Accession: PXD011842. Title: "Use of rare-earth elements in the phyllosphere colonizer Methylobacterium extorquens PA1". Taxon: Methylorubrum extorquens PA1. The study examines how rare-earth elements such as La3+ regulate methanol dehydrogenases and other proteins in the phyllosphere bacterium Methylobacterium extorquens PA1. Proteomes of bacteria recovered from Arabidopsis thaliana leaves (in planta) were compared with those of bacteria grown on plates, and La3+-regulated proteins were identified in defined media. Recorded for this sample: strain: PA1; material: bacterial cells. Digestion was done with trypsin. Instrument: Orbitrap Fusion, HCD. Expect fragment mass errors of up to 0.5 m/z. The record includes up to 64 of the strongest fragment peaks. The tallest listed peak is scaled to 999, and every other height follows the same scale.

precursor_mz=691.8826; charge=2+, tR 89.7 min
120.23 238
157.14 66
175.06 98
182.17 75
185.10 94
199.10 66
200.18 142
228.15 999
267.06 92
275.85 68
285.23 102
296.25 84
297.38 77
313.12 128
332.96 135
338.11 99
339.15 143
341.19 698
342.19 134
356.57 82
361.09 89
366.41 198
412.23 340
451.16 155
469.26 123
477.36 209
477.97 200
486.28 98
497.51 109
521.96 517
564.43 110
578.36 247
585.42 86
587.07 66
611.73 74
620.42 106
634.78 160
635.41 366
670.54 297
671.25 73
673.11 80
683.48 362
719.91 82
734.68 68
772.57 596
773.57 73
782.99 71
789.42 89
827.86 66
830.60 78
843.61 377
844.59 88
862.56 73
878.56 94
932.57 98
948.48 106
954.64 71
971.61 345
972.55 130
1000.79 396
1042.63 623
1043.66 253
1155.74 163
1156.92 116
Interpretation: (+43.01)-ALLAQAHALFER
Assignment confidence: fair
Other contenders: n/a
Precursor neutral mass: 1381.751 Da
What each peak is: 175.06: y1 +R, 451.16: y3 +FE, 564.43: y4 +L, 635.41: y5 +A, 772.57: y6 +H, 843.61: y7 +A, 971.61: y8 +Q, 486.28: y8++, 1042.63: y9 +A, 521.96: y9++, 1155.74: y10 +L, 578.36: y10++, 228.15: b2 +(+43.01)-AL, 341.19: b3 +L, 412.23: b4 +A, 932.57: b9, 157.14: y1-H2O, 954.64: y8-NH3, 200.18: a2, 313.12: a3, 120.23: imm(F), 773.57: y6 iso1, 844.59: y7 iso1, 972.55: y8 iso1, 1043.66: y9 iso1, 1156.92: y10 iso1